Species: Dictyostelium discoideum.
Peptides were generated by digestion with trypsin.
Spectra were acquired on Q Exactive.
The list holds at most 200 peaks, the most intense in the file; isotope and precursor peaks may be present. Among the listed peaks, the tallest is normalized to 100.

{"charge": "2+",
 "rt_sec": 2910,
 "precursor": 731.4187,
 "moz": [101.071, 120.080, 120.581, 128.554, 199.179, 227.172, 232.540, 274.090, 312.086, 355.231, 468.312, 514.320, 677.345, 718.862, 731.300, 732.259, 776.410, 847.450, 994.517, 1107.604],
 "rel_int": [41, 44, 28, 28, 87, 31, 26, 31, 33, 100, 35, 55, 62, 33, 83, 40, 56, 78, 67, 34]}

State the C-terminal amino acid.
K, lysine.

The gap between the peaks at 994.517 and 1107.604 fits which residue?
The gap comes to 113.087. The residue that fits is leucine or isoleucine (L/I), residue mass 113.084.

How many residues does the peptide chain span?
13 residues.

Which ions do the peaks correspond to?
mz,ion
101.071,imm. Q
120.080,imm. F
199.179,a2+
227.172,b2+
355.231,b3+
468.312,b4+
677.345,y6+
776.410,y7+
847.450,y8+
994.517,y9+
1107.604,y10+

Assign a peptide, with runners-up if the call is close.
{"LIQLFAVSENISK": 0.99}

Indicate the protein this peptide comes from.
PH domain-containing protein (DDB_G0293644, Q54BF7), residues 411 to 423.

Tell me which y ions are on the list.
y6, y7, y8, y9 and y10.

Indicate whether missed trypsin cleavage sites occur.
None.

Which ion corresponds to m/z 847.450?
The signal at m/z 847.450 corresponds to y8+, namely the last 8 residues (AVSENISK), charge 1+.